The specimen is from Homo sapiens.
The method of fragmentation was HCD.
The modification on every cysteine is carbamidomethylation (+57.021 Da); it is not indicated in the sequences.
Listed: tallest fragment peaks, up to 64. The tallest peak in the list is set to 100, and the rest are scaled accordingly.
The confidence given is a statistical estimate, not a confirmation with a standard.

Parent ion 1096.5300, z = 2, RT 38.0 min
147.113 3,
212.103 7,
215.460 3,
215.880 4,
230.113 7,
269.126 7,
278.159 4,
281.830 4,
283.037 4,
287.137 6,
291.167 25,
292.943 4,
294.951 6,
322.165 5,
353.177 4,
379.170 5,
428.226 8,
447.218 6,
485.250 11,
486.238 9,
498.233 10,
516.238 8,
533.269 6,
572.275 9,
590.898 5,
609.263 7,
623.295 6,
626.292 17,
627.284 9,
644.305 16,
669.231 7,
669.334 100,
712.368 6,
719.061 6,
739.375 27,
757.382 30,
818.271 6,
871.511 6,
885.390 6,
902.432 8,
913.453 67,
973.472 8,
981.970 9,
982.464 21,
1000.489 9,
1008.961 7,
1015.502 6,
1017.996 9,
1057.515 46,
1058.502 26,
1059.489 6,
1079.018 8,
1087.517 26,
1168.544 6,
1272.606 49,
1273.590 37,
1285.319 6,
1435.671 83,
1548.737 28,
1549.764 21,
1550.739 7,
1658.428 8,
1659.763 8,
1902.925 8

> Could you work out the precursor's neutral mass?
2191.045 Da, obtained as 2 × (m/z − 1.00728).

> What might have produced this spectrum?
SAAGTQQIYSQGSPFPSGHSGK - 0.99

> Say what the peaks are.
147.113,y1
291.167,y3
428.226,y4
485.250,y5
572.275,y6
669.334,y7
913.453,y9
1000.489,y10
1057.515,y11
1272.606,y13
1435.671,y14
1548.737,y15
981.970,y19(2+)
230.113,b3
287.137,b4
516.238,b6
644.305,b7
757.382,b8
982.464,y10-H2O
1168.544,y12-NH3
1659.763,y16-NH3
973.472,y19-NH3(2+)
1008.961,y20-NH3(2+)
212.103,b3-H2O
269.126,b4-H2O
498.233,b6-H2O
626.292,b7-H2O
627.284,b7-NH3
739.375,b8-H2O
902.432,b9-H2O
1087.517,precursor-H2O(2+)
486.238,int PFPSG
533.269,int QQIY
623.295,int PFPSGH

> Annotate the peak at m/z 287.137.
The identity of the m/z 287.137 peak is b4: the first 4 residues (SAAG), charge 1+.

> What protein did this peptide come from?
Aryl hydrocarbon receptor nuclear translocator 2 (ARNT2, Q9HBZ2), residues 514 to 535.